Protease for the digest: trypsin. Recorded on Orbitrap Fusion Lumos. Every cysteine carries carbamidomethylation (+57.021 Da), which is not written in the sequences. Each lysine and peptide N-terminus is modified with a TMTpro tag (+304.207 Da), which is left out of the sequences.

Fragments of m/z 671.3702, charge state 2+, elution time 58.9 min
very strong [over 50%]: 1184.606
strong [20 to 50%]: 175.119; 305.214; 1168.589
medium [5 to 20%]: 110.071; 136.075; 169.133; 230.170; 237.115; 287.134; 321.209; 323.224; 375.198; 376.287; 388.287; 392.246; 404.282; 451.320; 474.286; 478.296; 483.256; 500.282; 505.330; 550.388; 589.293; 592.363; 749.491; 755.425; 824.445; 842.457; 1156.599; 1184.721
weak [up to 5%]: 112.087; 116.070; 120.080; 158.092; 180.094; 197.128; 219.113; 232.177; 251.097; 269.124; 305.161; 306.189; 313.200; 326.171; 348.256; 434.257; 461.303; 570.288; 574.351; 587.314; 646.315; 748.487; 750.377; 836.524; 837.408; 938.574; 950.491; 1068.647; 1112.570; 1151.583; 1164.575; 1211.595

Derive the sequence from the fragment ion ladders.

The precursor m/z of 671.3702 at charge 2+ translates to a neutral mass of 1340.726 Da.

From the C-terminus, the y series, with water plus one proton (19.018) as its origin:
y1 175.119: +156.101 = R
y 500.282: +325.163 = unidentified residues
y 587.314: +87.032 = S
y 750.377: +163.063 = Y
y 837.408: +87.031 = S
y 950.491: +113.083 = L/I
Spacing between the final y ion and MH+: 391.24 = S with the terminal +304.21

Reading from the N-terminal end, the b series starts at a proton (1.007):
b1 392.246: +391.239 = S with the terminal +304.21
b2 505.330: +113.084 = L/I
b3 592.363: +87.033 = S
b4 755.425: +163.062 = Y
b5 842.457: +87.032 = S

Combined: SLSYS<gap 325.163>R. These steps give only the mass of each gap. L is written for L/I.

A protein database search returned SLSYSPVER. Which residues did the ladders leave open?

PVE weighs 325.164, for the gap of 325.163.
Its calculated mass is 1340.726 Da, and the precursor gives 1340.726.

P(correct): 99%
Peaks accounted for: [(112.09, "immonium R-NH3"), (136.08, "immonium Y"), (158.09, "y1-NH3"), (175.12, "y1"), (287.13, "y2-NH3"), (305.21, "intact tag"), (326.17, "internal PVE"), (392.25, "b1"), (483.26, "y4-NH3"), (500.28, "y4"), (505.33, "b2"), (570.29, "y5-NH3"), (574.35, "b3-H2O"), (587.31, "y5"), (592.36, "b3"), (750.38, "y6"), (755.43, "b4"), (824.45, "b5-H2O"), (837.41, "y7"), (842.46, "b5"), (950.49, "y8")]